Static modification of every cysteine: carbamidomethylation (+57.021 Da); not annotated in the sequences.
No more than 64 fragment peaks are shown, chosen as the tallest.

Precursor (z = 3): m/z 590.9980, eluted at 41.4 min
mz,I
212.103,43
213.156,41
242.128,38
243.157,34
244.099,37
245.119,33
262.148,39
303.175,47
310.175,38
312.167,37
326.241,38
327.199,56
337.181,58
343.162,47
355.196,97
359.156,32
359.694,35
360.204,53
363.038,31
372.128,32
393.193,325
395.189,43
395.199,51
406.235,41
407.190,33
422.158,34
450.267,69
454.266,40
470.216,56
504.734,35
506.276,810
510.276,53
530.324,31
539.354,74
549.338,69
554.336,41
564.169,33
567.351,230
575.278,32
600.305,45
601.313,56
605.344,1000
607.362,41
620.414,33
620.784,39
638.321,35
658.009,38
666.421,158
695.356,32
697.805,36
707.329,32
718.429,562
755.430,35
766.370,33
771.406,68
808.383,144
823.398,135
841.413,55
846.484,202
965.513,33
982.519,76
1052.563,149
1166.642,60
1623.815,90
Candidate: VIGPTVVGSDGALVIMSR
Match confidence: 99%
Competing matches: nothing close
Mass error: +0.7 ppm; Share of listed intensity explained: 66%; Bonds covered: 10 of 17; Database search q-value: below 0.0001; Source protein: DNA-directed RNA polymerase subunit beta' (rpoC, Q9AAU1)
Assignments: 605.344 [y_5], 506.276 [y_4], 718.429 [y_6], 393.193 [y_3], 567.351 [b_6], 846.484 [y_8], 666.421 [b_7], 355.196 [internal GPTV], 982.519 [b_11], 539.354 [a_6], 450.267 [b_5-18], 549.338 [b_6-18], 771.406 [y_16-17^2], 1166.642 [b_13], 303.175 [y_5^2], 213.156 [b_2], 454.266 [internal PTVVG], 262.148 [y_2], 326.241 [internal LVI], 359.156 [internal VGSD]

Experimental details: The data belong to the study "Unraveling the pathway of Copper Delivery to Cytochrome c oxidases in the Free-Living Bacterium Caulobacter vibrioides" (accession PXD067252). The sample was obtained from Caulobacter vibrioides NA1000. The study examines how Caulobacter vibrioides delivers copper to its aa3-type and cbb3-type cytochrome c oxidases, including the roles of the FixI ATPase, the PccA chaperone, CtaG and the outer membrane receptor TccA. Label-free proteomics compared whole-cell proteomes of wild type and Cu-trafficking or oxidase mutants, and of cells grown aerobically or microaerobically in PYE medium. Peptides were produced with trypsin as the protease. The data come from timsTOF Pro.